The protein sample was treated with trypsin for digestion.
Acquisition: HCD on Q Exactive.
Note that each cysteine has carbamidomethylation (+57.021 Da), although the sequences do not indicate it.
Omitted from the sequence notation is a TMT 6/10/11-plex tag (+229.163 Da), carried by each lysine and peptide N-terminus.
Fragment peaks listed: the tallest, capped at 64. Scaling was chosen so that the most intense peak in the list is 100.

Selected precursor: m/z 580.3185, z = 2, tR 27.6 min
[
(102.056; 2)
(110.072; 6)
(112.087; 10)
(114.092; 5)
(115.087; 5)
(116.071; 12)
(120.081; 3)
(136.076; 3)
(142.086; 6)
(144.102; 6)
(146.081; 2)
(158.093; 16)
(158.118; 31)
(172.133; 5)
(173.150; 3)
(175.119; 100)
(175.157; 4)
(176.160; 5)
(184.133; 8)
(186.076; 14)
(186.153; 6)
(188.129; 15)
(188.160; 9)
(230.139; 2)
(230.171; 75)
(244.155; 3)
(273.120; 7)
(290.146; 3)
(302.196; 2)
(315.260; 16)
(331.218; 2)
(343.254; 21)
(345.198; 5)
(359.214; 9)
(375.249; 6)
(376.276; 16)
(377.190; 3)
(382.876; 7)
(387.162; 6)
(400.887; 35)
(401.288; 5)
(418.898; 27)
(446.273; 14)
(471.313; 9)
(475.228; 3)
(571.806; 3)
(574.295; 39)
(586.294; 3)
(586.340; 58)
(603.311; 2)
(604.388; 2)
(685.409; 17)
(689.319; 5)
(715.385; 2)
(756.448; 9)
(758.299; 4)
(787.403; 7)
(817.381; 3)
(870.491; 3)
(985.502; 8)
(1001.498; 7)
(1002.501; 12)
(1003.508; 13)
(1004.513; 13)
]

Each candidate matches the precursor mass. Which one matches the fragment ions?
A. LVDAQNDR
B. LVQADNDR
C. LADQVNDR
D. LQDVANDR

D - LQDVANDR.

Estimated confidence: 99%
Fragment assignments: y1 (175.119), y2 (290.146), y4 (475.228), y5 (574.295), y6 (689.319), y7 (817.381), b1 (343.254), b2 (471.313), b3 (586.340), b4 (685.409), b5 (756.448), b6 (870.491), y1-NH3 (158.093), y2-NH3 (273.120), y3-NH3 (387.162), a1 (315.260), precursor-NH3 2+ (571.806), Imm-R-NH3 (112.087), intact tag (230.171)